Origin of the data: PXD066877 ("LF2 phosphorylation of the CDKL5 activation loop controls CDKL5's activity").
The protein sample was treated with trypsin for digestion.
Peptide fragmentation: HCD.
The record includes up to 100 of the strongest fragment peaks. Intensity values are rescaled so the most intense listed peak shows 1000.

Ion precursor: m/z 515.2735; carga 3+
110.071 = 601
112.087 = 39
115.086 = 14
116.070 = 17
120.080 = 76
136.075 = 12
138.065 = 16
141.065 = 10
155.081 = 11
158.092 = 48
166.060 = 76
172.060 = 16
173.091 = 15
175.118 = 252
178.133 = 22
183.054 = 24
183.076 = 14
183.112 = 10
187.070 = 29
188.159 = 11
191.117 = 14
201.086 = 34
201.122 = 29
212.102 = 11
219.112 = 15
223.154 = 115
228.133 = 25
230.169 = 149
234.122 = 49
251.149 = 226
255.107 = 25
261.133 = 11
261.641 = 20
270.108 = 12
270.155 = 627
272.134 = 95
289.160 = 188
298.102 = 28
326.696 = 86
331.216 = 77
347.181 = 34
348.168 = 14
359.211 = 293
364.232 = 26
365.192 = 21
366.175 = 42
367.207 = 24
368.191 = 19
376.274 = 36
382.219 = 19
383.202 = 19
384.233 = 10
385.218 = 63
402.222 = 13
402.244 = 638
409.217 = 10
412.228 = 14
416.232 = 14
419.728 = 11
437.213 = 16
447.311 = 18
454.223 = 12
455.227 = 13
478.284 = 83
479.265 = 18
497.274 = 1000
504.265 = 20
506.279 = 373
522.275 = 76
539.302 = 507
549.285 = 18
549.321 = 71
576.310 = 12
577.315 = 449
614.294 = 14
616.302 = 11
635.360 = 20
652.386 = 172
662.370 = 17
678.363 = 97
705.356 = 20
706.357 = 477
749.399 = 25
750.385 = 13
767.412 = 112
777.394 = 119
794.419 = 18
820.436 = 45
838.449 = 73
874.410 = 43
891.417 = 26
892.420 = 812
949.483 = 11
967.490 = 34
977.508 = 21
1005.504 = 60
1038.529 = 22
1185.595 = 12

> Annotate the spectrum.
175.118 y1 +R
289.160 y2 +N
402.244 y3 +L
539.302 y4 +H
270.155 y4++
652.386 y5 +I
326.696 y5++
767.412 y6 +D
838.449 y7 +A
419.728 y7++
967.490 y8 +E
1038.529 y9 +A
1185.595 y10 +F
359.211 b1 +[TMT6plex]-E
506.279 b2 +F
577.315 b3 +A
706.357 b4 +E
777.394 b5 +A
892.420 b6 +D
1005.504 b7 +I
158.092 y1-NH3
272.134 y2-NH3
384.233 y3-H2O
385.218 y3-NH3
522.275 y4-NH3
261.641 y4-NH3++
635.360 y5-NH3
749.399 y6-H2O
750.385 y6-NH3
820.436 y7-H2O
949.483 y8-H2O
874.410 b6-H2O
331.216 a1
478.284 a2
549.321 a3
678.363 a4
977.508 a7
173.091 int AE-CO
183.076 int AE-H2O
187.070 int AD
191.117 int FA-CO
201.086 int AE
219.112 int FA
223.154 int IH-CO
228.133 int LN
251.149 int IH
364.232 int IHL
365.192 int HLN
366.175 int DIH
437.213 int ADIH
110.071 immonium H
112.087 immonium R-NH3
120.080 immonium F
230.169 intact tag

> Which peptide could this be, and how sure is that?
[TMT6plex]-EFAEADIHLNR
Probability: 99%
Other possibilities: none close

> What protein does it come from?
Cilia- and flagella-associated protein 43 (CFAP43, A8JAF2), residues 1194 to 1204; it is shared, with other genes numbering 1.

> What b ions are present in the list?
b1, b2, b3, b4, b5, b6 and b7.